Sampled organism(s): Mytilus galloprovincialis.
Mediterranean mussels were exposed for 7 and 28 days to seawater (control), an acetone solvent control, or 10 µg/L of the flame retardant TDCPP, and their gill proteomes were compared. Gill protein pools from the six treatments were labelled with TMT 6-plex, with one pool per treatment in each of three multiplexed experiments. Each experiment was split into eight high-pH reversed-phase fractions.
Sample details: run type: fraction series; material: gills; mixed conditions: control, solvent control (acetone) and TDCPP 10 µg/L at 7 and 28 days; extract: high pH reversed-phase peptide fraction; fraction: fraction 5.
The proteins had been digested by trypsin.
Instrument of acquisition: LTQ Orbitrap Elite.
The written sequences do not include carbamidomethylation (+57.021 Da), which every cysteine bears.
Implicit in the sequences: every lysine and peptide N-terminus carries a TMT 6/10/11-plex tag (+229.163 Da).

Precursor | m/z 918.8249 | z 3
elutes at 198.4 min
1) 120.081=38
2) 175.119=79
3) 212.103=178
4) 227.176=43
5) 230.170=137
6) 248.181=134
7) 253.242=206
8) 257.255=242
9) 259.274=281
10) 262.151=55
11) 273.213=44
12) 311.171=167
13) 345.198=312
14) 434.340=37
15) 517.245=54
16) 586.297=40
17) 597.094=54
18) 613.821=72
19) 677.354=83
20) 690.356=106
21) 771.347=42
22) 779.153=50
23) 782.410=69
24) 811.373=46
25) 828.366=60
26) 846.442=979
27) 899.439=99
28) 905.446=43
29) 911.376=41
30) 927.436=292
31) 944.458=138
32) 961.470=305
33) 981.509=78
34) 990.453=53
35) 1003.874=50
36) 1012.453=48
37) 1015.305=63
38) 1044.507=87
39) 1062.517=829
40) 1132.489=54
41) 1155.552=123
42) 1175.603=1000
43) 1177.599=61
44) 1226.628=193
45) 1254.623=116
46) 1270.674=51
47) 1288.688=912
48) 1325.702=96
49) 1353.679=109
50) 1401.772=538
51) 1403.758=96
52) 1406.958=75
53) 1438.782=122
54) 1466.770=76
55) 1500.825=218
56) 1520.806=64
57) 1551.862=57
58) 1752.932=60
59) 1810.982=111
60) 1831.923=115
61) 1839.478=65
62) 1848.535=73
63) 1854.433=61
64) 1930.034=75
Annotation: 1175.603 [y11] | 846.442 [y8] | 1288.688 [y12] | 1062.517 [y10] | 1401.772 [y13] | 345.198 [b1] | 961.470 [y9] | 927.436 [b7-NH3] | 1500.825 [y14] | 1226.628 [a10] | 212.103 [int(PN)] | 311.171 [int(VPN)] | 944.458 [b7] | 230.170 [intact tag] | 1155.552 [b9] | 1438.782 [a12] | 1254.623 [b10] | 1810.982 [y17] | 1353.679 [b11] | 690.356 [y6] | 1325.702 [a11] | 1044.507 [y10-H2O] | 677.354 [b11++] | 175.119 [y1] | 1466.770 [b12] | 828.366 [b6-NH3] | 262.151 [y2] | 517.245 [b3] | 1270.674 [y12-H2O] | 227.176 [int(II)] | 771.347 [b5-NH3] | 586.297 [y5-NH3]
Putative IDs:
1. N[Deamidated]GDRDGVPNVVIILTDGVSNINSR (confidence 50%)
2. N[Deamidated]GDRDGVPNVVLILTDGVSNINSR (confidence 50%)
I/L variants: identical fragment masses.
Measured neutral mass: 2753.453 Da